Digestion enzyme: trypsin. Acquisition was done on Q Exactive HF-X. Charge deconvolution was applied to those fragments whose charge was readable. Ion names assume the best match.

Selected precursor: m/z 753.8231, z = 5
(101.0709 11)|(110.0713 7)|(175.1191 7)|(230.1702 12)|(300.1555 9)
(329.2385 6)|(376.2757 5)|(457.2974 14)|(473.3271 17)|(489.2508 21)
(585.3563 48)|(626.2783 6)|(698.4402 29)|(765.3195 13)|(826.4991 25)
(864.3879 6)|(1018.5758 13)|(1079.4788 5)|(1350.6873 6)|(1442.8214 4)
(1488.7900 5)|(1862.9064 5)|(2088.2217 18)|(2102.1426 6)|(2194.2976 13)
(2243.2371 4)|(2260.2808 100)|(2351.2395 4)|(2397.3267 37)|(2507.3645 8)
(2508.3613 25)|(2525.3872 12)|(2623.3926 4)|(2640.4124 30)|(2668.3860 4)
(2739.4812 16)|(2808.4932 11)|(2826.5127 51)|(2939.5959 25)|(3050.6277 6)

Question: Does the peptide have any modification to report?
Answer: Yes. Present: a TMT 6/10/11-plex tag on the N-terminus, a TMT 6/10/11-plex tag on K16 and a TMT 6/10/11-plex tag on K19.

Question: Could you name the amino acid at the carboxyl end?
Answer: Arginine (R).

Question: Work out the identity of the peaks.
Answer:
- y1, 175.12
- y14, 2088.22
- y16, 2260.28
- y17, 2397.33
- y18, 2525.39
- y19, 2640.41
- y20, 2739.48
- y21, 2826.51
- y22, 2939.60
- b1, 329.24
- b2, 457.30
- b3, 585.36
- b4, 698.44
- b5, 826.50
- y16-NH3, 2243.24
- y18-H2O, 2507.36
- y18-NH3, 2508.36
- y19-NH3, 2623.39
- y21-H2O, 2808.49
- b11-NH3, 1488.79
- imm. Q, 101.07
- imm. H, 110.07
- whole tag, 230.17

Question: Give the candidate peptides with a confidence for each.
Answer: (tmt)-VQQLQISVDQHGDNLK(tmt)NTK(tmt)SEIAELNR, high, 99%